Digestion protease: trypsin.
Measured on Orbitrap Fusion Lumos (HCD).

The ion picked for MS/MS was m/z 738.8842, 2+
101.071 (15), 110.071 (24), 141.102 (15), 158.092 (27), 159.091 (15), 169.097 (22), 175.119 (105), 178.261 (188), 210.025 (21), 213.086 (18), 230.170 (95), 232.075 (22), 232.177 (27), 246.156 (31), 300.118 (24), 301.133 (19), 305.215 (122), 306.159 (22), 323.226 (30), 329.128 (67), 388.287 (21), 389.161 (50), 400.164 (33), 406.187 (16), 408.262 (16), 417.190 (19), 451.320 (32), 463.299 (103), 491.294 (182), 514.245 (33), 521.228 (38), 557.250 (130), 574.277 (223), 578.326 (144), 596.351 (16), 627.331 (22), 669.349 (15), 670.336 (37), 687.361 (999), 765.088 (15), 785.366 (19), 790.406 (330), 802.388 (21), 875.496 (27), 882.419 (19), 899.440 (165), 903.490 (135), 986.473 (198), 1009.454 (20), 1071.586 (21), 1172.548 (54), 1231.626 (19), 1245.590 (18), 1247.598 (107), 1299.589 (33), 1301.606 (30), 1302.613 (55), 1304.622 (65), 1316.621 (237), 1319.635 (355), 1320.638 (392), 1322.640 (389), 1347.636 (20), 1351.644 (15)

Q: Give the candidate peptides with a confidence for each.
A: [TMTpro]-WSPDIPAC[Carbamidomethyl]AR [confident, 99%]

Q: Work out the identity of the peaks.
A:
- 687.361: y6
- 790.406: b4
- 574.277: y5
- 986.473: y9
- 491.294: b1
- 899.440: y8
- 578.326: b2
- 903.490: b5
- 557.250: y5-NH3
- 305.215: whole tag
- 175.119: y1
- 463.299: a1
- 329.128: int PAC[Carbamidomethyl]
- 389.161: y3-NH3
- 670.336: y6-NH3
- 400.164: int PAC[Carbamidomethyl]A
- 246.156: y2
- 875.496: a5
- 158.092: y1-NH3
- 300.118: int SPD
- 169.097: int PA
- 232.075: int AC[Carbamidomethyl]
- 1071.586: b7
- 802.388: y7
- 785.366: y7-NH3
- 882.419: y8-NH3
- 213.086: int PD
- 406.187: y3
- 159.091: immonium W
- 141.102: int PA-CO

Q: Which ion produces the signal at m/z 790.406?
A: The peak at m/z 790.406 is b4: the first 4 residues (WSPD), charge 1+.

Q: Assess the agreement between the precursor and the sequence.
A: Error +1.5 ppm vs. calculated m/z 738.8831.

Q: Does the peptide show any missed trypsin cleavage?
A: It has none.